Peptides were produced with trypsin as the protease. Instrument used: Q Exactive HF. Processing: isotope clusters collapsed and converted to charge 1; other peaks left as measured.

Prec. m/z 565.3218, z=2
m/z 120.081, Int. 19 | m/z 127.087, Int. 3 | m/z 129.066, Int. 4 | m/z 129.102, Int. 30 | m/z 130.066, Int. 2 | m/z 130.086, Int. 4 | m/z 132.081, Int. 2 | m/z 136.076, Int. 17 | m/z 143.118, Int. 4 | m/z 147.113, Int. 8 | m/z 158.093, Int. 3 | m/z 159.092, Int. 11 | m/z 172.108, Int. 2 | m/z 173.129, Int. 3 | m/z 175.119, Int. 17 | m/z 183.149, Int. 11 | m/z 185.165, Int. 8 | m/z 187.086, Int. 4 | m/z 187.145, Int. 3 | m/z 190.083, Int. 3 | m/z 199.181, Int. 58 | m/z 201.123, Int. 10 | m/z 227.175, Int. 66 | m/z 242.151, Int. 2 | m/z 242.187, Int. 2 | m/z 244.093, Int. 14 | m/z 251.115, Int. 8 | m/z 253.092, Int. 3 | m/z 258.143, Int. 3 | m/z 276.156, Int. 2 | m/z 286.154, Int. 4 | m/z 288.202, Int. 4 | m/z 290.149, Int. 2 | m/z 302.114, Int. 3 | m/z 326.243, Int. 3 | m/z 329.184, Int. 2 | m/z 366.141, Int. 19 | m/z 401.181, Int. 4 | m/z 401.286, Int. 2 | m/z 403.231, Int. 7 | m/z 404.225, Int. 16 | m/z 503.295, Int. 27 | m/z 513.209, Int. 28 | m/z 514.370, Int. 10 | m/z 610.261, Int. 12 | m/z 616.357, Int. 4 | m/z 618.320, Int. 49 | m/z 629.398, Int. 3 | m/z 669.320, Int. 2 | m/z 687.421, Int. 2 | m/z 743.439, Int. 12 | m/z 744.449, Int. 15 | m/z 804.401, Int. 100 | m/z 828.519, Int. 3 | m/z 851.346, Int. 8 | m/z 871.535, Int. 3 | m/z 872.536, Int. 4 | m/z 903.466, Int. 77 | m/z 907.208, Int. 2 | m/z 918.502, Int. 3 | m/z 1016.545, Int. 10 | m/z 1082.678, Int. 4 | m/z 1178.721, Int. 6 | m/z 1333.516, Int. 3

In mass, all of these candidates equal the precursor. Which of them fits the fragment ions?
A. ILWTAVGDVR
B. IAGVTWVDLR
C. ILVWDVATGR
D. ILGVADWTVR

Choice C, ILVWDVATGR. How many b and y ions match? 4 for A, 5 for B, 9 for C and 4 for D.

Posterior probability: 99%
Peaks accounted for: 175.119 = y1, 404.225 = y4, 503.295 = y5, 618.320 = y6, 804.401 = y7, 903.466 = y8, 1016.545 = y9, 227.175 = b2, 326.243 = b3, 158.093 = y1-17, 199.181 = a2, 286.154 = int VW, 302.114 = int WD, 329.184 = int VATG, 401.181 = int VWD, 159.092 = imm(W)